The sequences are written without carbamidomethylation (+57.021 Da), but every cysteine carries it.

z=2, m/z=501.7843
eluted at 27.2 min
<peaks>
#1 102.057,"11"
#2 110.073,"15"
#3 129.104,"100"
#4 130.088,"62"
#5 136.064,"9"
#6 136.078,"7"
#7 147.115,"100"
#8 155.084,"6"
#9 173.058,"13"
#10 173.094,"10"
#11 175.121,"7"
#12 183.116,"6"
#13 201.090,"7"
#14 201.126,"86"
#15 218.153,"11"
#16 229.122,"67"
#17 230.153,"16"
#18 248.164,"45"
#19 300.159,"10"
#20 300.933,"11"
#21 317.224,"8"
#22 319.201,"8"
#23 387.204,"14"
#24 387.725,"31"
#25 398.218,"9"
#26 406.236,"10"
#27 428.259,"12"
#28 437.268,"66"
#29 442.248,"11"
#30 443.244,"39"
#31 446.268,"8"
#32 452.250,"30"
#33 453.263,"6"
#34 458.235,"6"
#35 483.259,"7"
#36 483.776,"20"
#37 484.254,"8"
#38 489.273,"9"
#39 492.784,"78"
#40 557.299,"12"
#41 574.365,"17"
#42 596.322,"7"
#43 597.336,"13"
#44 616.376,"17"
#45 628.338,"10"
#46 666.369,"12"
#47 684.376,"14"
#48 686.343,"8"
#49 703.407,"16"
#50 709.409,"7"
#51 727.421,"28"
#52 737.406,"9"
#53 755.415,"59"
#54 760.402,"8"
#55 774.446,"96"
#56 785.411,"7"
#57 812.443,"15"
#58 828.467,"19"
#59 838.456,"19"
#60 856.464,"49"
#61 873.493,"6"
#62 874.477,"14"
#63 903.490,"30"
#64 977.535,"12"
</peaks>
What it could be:
1. VEAEKEVAK [very high, 99%]
Modified residues: none; Elemental formula: C43H75N11O16; Calculated mass: 1001.5393 Da; Cleavages seen: 8 of 8; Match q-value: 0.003; Neutral mass: 1001.554 Da; Specificity: one end was not made by the enzyme; Residues whose order the peaks leave open: none
Assigned peaks: {"y(1)": 147.115, "y(2)": 218.153, "y(3)": 317.224, "y(4)": 446.268, "y(5)": 574.365, "y(6)": 703.407, "y(7)": 774.446, "y(7)^2+": 387.725, "y(8)": 903.490, "y(8)^2+": 452.250, "b(2)": 229.122, "b(3)": 300.159, "b(5)": 557.299, "b(6)": 686.343, "b(7)": 785.411, "y(1)-H2O": 129.104, "y(1)-NH3": 130.088, "y(4)-H2O": 428.259, "y(8)-H2O^2+": 443.244, "a(2)": 201.126, "precursor-H2O^2+": 492.784, "internal EA-CO": 173.094, "internal EA": 201.090, "imm(E)": 102.057}

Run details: The proteins had been digested by trypsin. Tandem mass spectra were obtained on Q Exactive HF-X by means of HCD fragmentation.